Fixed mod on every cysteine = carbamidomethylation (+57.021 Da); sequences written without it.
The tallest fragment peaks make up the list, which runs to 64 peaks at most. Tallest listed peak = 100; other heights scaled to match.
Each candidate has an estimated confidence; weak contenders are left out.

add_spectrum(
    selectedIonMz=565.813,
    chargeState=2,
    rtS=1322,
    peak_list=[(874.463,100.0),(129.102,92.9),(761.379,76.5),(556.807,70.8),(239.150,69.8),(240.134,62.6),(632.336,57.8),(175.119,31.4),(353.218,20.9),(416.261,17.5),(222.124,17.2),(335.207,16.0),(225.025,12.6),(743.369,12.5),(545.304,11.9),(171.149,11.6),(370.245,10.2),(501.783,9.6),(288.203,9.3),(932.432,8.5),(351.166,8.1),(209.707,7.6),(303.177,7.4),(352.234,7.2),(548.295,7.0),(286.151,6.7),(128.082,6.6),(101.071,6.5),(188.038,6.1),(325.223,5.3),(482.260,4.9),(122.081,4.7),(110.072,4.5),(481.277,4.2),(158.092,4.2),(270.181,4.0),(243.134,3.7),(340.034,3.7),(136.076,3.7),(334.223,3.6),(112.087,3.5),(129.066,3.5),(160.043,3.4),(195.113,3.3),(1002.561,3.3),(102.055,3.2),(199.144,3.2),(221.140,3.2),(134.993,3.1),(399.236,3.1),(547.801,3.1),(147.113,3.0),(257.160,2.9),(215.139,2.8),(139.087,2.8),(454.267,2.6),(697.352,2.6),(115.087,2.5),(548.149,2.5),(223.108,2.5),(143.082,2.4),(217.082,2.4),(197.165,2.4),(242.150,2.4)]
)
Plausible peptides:
- QKIESELQR - secure, 99%
Chemical formula: C47H83N15O17; Monoisotopic mass: 1129.6091 Da; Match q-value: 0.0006; Neutral mass: 1129.611 Da; Order taken from the database: none
Annotated peaks:
| m/z | ion |
|---|---|
| 874.463 | y7 |
| 761.379 | y6 |
| 556.807 | p-18(2+) |
| 239.150 | b2-18 |
| 240.134 | b2-17 |
| 632.336 | y5 |
| 175.119 | y1 |
| 353.218 | b3-17 |
| 416.261 | y3 |
| 743.369 | y6-18 |
| 545.304 | y4 |
| 370.245 | b3 |
| 501.783 | y8(2+) |
| 303.177 | y2 |
| 352.234 | b3-18 |
| 286.151 | y2-17 |
| 101.071 | a1 |
| 482.260 | b4-17 |
| 481.277 | b4-18 |
| 158.092 | y1-17 |
| 243.134 | int IE |
| 112.087 | imm(R-17) |
| 1002.561 | y8 |
| 102.055 | imm(E) |
| 399.236 | y3-17 |
| 257.160 | b2 |
| 215.139 | int IE-28 |
| 697.352 | b6-18 |
| 217.082 | int ES |
| 242.150 | int LQ |

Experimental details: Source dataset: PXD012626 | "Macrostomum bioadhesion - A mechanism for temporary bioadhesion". The sample material stems from Macrostomum lignano. Sample conditions: strain: DV1. Digestion was done with trypsin. Spectra from Q Exactive, fragmentation method HCD.